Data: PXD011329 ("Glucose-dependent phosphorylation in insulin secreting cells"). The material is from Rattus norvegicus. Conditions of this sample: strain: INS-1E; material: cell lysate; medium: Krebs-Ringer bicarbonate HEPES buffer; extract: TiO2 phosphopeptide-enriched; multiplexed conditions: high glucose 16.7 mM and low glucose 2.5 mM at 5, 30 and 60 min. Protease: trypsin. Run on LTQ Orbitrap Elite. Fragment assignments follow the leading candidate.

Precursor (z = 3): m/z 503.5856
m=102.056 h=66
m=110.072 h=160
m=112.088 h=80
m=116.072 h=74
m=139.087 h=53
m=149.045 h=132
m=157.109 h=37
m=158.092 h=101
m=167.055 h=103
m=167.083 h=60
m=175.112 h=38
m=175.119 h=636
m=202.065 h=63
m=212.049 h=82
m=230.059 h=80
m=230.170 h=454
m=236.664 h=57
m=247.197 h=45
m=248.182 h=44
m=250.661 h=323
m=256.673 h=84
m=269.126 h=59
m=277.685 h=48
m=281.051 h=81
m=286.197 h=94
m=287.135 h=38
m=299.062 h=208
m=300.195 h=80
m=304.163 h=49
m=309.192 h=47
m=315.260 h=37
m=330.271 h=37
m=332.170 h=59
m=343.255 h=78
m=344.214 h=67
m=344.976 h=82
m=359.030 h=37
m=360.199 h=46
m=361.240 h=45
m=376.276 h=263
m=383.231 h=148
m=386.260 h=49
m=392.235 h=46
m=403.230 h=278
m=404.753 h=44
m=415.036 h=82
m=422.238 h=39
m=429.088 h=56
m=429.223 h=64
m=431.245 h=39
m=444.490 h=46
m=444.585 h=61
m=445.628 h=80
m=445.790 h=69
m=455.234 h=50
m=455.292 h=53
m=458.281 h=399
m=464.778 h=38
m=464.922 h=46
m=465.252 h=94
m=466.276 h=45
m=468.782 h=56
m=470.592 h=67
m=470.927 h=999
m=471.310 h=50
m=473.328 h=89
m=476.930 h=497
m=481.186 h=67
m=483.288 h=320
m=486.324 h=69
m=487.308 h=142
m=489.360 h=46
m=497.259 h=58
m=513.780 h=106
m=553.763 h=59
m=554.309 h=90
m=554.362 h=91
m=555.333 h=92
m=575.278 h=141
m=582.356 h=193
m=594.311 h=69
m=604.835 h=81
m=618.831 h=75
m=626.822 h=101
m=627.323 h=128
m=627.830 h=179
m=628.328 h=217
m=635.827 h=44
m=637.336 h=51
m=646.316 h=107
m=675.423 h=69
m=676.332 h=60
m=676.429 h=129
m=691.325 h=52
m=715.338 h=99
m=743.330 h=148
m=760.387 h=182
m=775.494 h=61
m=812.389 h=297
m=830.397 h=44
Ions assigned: 102.056 (Imm-E) | 112.088 (Imm-R-NH3) | 157.109 (y1-H2O) | 158.092 (y1-NH3) | 175.119 (y1) | 230.170 (intact tag) | 250.661 (b2^2) | 287.135 (y2-NH3) | 300.195 (b3^2) | 304.163 (y2) | 344.214 (b1) | 383.231 (b5-H3PO4^2) | 403.230 (y3) | 470.927 (parent-H3PO4^3) | 483.288 (b2-NH3) | 553.763 (b8^2) | 554.309 (b9-H3PO4^2) | 575.278 (y5) | 582.356 (b3-NH3) | 618.831 (b10-H3PO4^2) | 646.316 (y6) | 715.338 (y7-H3PO4) | 812.389 (y8-H3PO4)
Assignment: (+229.16)-NRVPS(+79.97)AGDVER, probability 99%
Mass error: +0.2 ppm
Bond coverage: 8 of 10
Observed mass: 1507.735 Da